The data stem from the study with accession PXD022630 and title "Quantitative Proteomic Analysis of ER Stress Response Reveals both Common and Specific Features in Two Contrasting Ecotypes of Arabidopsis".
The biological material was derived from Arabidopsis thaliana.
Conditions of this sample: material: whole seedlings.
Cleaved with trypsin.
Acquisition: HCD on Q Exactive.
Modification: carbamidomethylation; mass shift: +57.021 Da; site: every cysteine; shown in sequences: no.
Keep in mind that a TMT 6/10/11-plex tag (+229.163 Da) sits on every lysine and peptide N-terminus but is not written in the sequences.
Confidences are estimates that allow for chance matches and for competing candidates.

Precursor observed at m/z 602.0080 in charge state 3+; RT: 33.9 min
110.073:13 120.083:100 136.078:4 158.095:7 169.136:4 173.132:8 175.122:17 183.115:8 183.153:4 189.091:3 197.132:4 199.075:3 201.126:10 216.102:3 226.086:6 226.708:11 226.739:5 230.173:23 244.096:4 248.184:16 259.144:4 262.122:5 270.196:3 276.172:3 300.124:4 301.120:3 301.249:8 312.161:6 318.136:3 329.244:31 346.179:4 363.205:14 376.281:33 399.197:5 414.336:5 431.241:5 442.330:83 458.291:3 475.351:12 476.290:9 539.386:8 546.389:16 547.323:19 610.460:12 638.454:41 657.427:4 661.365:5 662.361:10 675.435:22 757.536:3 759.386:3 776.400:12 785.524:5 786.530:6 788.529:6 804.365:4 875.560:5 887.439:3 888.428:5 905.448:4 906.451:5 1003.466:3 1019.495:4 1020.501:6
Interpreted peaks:
y1 +R	175.122
y2 +T	276.172
y3 +S	363.205
y4 +I	476.290
y5 +A	547.323
y6 +D	662.361
y7 +N	776.400
y8 +E	905.448
y9 +N	1019.495
b1 +V	329.244
b2 +I	442.330
b3 +P	539.386
b4 +V	638.454
b5 +F	785.524
y1-NH3	158.095
y2-NH3	259.144
y3-NH3	346.179
y8-H2O	887.439
y8-NH3	888.428
a1	301.249
a2	414.336
a4	610.460
a5	757.536
internal PV-CO	169.136
internal IS-CO	173.132
internal IS-H2O	183.115
internal ST	189.091
internal PV	197.132
internal IS	201.126
internal NE-CO	216.102
internal NE-H2O	226.086
internal NE	244.096
internal FN	262.122
internal NDA	301.120
F immonium	120.083
tag ion	230.173
Rank 1: VIPVFNENDAISTR (prob. 0.99)
Mods: only the fixed ones
Mass error: +16.2 ppm
Intensity explained: 70%
Bonds covered: 13 of 13
Stretches of unproven order: none